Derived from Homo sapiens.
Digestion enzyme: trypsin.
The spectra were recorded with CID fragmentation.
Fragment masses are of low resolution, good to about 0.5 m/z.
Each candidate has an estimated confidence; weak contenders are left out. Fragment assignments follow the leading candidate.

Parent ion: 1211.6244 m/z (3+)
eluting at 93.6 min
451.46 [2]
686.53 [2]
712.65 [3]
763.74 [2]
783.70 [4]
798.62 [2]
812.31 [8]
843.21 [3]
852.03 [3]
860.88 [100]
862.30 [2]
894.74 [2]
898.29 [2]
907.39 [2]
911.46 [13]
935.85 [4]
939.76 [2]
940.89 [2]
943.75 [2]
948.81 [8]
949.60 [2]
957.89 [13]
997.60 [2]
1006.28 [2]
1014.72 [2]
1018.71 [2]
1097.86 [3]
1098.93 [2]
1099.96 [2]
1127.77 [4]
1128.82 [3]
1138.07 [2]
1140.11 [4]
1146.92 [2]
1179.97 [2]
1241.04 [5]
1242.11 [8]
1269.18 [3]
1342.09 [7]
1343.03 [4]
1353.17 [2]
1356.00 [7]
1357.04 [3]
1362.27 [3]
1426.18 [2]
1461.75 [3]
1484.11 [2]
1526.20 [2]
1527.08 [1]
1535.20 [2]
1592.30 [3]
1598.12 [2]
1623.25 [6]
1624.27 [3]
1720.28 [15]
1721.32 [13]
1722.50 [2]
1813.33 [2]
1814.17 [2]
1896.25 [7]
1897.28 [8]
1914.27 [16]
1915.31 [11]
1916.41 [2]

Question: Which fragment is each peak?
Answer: y3 +FNK[TMTpro] 712.65, y4 +A 783.70, y7 +SVQ 1097.86, y9 +PF 1342.09, y11++ +PS 763.74, y12 +P 1623.25, y12++ 812.31, y13 +P 1720.28, y13++ 860.88, y14++ +T 911.46, b5 943.75, b6 +A 1014.72, b7 +L 1127.77, b8 +L 1241.04, b9 +D 1356.00, b10 +Q 1484.11, b11 +N 1598.12, b12++ +S 843.21, b13++ +Q 907.39, b14 +T 1914.27, b14++ 957.89, b18++ 1146.92, b25++ 1535.20, b13-H2O++ 898.29, b14-H2O 1896.25, b14-H2O++ 948.81, y7 iso1 1098.93, b7 iso1 1128.82, y9 iso1 1343.03, b9 iso1 1357.04, y12 iso1 1624.27, y13 iso1 1721.32, b14-H2O iso1 1897.28, b14 iso1 1915.31

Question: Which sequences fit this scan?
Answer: {"[TMTpro]-HEDEQALLDQNSQTPPPSPFSVQAFNK[TMTpro]": "confident"}